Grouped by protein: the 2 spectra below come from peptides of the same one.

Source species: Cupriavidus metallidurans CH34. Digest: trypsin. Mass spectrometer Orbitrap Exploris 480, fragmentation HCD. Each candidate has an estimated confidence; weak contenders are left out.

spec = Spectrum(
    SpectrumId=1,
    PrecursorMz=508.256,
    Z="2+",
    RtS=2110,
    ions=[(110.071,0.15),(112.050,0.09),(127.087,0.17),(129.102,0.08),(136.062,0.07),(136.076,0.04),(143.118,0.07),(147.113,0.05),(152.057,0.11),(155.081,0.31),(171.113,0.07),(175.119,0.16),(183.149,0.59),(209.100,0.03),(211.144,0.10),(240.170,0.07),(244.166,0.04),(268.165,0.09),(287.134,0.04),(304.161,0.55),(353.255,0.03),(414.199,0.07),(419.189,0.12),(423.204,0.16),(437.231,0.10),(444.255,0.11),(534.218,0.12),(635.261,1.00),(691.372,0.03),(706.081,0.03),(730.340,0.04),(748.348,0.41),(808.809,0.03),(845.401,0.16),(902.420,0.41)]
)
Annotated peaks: 175.119 -> y1+ +R | 304.161 -> y2+ +E | 419.189 -> y3+ +D | 534.218 -> y4+ +D | 635.261 -> y5+ +T | 748.348 -> y6+ +I | 845.401 -> y7+ +P | 423.204 -> y7++ | 902.420 -> y8+ +G | 171.113 -> b2+ +IG | 268.165 -> b3+ +P | 287.134 -> y2-NH3+ | 730.340 -> y6-H2O+ | 414.199 -> y7-H2O++ | 143.118 -> a2+ | 240.170 -> a3+ | 127.087 -> int. GP-CO | 155.081 -> int. GP | 183.149 -> int. PI-CO | 211.144 -> int. PI
Proposed sequence: IGPITDDER (almost certain, 99%)

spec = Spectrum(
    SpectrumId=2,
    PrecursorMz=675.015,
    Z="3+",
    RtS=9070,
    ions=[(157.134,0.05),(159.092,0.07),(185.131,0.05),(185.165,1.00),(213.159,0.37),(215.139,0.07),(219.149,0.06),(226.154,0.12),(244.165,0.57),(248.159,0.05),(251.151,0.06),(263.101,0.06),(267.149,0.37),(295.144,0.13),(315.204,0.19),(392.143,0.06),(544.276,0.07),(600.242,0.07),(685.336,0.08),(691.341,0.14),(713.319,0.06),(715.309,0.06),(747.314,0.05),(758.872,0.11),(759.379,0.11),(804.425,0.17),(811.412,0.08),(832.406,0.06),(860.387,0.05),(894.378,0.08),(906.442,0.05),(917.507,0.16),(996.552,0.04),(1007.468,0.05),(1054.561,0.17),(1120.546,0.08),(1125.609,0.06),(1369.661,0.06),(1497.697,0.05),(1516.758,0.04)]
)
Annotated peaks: 244.165 -> y2+ +PK | 315.204 -> y3+ +A | 544.276 -> y5+ +ND | 691.341 -> y6+ +F | 804.425 -> y7+ +L | 917.507 -> y8+ +L | 1054.561 -> y9+ +H | 1125.609 -> y10+ +A | 1369.661 -> y12+ +DE | 685.336 -> y12++ | 1516.758 -> y13+ +F | 758.872 -> y13++ | 832.406 -> y14++ +F | 213.159 -> b2+ +LV | 226.154 -> y2-H2O+ | 185.165 -> a2+ | 251.151 -> int. HL | 263.101 -> int. FD | 267.149 -> int. FF-CO | 295.144 -> int. FF | 392.143 -> int. FDE | 759.379 -> y13++ isotope
Proposed sequence: LVFFFDEAHLLFNDAPK (almost certain, 99%)

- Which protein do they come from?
  ATPase (yjgR, Q1LQA4).

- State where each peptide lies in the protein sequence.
  LVFFFDEAHLLFNDAPK (260-276), IGPITDDER (386-394).

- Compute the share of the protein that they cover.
  They cover 5% of the protein, 26 of its 511 residues.